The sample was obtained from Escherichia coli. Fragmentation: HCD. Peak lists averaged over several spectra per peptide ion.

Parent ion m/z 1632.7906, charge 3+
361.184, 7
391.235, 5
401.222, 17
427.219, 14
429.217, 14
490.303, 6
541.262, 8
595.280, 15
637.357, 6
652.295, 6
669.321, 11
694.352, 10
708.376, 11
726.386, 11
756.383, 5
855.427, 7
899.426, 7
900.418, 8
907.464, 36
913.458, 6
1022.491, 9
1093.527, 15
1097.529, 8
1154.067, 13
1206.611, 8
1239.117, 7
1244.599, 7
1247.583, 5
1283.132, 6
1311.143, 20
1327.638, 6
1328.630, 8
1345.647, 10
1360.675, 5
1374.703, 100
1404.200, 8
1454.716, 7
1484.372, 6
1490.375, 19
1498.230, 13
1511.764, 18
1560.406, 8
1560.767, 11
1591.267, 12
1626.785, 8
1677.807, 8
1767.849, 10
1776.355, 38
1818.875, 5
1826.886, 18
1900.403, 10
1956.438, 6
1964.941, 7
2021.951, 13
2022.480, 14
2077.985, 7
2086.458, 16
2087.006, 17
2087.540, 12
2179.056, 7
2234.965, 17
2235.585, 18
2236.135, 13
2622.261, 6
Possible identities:
  MSPLPTVENQFTPTTAWSTSVGSGIGNFYSNLHPALADNVVYAADR: almost certain
Share of listed intensity explained: 67%
Cleavages seen: 25 of 45
Protein: Outer membrane protein assembly factor BamB (bamB, P77774)
Protein's organism: Escherichia coli
Stretches of unproven order: M1-L4, P5-V7, N9-Q10, P13-T15, G22-S23, G24-I25, G26-Y29, S30-L32, P34-A35, N39-V40, Y42-A43, A44-R46
Explained peaks: 1374.70 y13 | 1776.36 y34++ | 907.46 y8 | 1311.14 y25++ | 1826.89 y35++ | 1511.76 y14 | 401.22 a4 | 1093.53 y10 | 595.28 y5 | 429.22 b4 | 427.22 int PTVE | 1498.23 y29++ | 1154.07 y21++ | 1591.27 y30++ | 669.32 int PTVENQ | 726.39 b7 | 708.38 b7-H2O | 1767.85 y34-NH3++ | 1345.65 b12 | 694.35 y6 | 1022.49 y9 | 541.26 int PTVEN | 1626.79 y31++ | 1097.53 b10 | 1328.63 b12-NH3 | 1206.61 y11 | 1404.20 y27++ | 1239.12 y23++ | 361.18 y3 | 855.43 b8 | 1244.60 b11 | 1454.72 y28++ | 913.46 y17++ | 637.36 int PLPTVE | 1327.64 b12-H2O | 756.38 y14++ | 1360.68 y26++